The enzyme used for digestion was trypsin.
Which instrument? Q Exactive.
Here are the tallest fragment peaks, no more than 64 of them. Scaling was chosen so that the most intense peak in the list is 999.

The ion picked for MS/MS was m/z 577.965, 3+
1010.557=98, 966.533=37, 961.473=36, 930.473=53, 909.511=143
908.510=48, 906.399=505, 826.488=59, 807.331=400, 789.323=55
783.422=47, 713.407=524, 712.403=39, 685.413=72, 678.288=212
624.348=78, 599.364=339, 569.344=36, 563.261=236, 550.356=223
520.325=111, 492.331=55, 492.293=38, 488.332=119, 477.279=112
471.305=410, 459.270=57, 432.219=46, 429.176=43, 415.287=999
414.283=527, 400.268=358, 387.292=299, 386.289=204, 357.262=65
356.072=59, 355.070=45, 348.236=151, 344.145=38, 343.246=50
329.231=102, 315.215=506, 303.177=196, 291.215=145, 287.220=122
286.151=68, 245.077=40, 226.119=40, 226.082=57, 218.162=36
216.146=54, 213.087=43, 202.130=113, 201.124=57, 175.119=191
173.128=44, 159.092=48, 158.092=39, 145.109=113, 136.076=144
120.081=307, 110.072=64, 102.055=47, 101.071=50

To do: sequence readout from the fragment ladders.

Precursor m/z = 577.965, charge = 3+, neutral mass = 1730.873 Da.

For the y series, read from the C-terminus and start from water plus a proton (19.018):
y1 175.119: +156.101 = R
y2 303.177: +128.058 = Q
y3 432.219: +129.042 = E
y4 563.261: +131.042 = M
y5 678.288: +115.027 = D
y6 807.331: +129.043 = E
y7 906.399: +99.068 = V
From the last y ion to the intact peptide (MH+): 825.48 = residues not identified by this step

b ladder, read from the N-terminal end, beginning with a proton (1.007):
b1 216.146: +215.139 = A with the terminal +144.10
b2 329.231: +113.085 = L/I
b3 400.268: +71.037 = A
b4 471.305: +71.037 = A
b5 599.364: +128.059 = Q
b6 713.407: +114.043 = N
b7 826.488: +113.081 = L/I

This spectrum was matched to [iTRAQ4plex]-ALAAQNIVEDMEQR, which has a computed mass of 1730.874 Da. The mass differences alone cannot distinguish L from I.

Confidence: 99%
Fragment ions: 175.119 y(1), 303.177 y(2), 432.219 y(3), 563.261 y(4), 678.288 y(5), 807.331 y(6), 906.399 y(7), 216.146 b(1), 329.231 b(2), 400.268 b(3), 471.305 b(4), 599.364 b(5), 713.407 b(6), 826.488 b(7), 158.092 y(1)-NH3, 286.151 y(2)-NH3, 789.323 y(6)-H2O, 685.413 a(6), 344.145 internal VED, 101.071 Imm-Q, 102.055 Imm-E, 145.109 tag ion